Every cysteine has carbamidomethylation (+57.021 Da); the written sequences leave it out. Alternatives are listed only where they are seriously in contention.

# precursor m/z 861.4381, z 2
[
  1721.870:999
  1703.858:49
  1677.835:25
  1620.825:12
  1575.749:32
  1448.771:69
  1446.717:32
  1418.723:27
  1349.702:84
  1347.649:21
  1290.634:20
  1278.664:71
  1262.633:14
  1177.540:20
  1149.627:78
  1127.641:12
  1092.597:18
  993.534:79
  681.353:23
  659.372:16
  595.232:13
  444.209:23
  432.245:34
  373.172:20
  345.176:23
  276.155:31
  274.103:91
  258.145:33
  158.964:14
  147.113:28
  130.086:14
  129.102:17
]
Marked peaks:
129.102 y1-H2O
130.086 y1-NH3
147.113 y1
258.145 y2-H2O
274.103 b3
276.155 y2
345.176 a4
373.172 b4
432.245 y4
444.209 b5
595.232 b6
659.372 y7
1127.641 y13
1177.540 b14
1262.633 a15
1278.664 y14
1290.634 b15
1347.649 b16
1349.702 y15
1418.723 a17
1446.717 b17
1448.771 y16
1575.749 b18
1620.825 y18
1721.870 parent
Shortlist:
1. TGDVAEGVGAAIGGIGVEK plus a sodium ion in place of a proton (+21.982 Da), site not determined | 90%
Taxon: Candidatus Nitrosocaldus
Measured neutral mass: 1720.862 Da

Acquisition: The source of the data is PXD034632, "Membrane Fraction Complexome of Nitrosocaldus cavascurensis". The sample analysed here came from Candidatus Nitrosocaldus cavascurensis. The sample was digested using trypsin. The instrument used was Q Exactive HF. Multiply charged fragments may be listed at their singly charged m/z, since the data were charge-deconvoluted.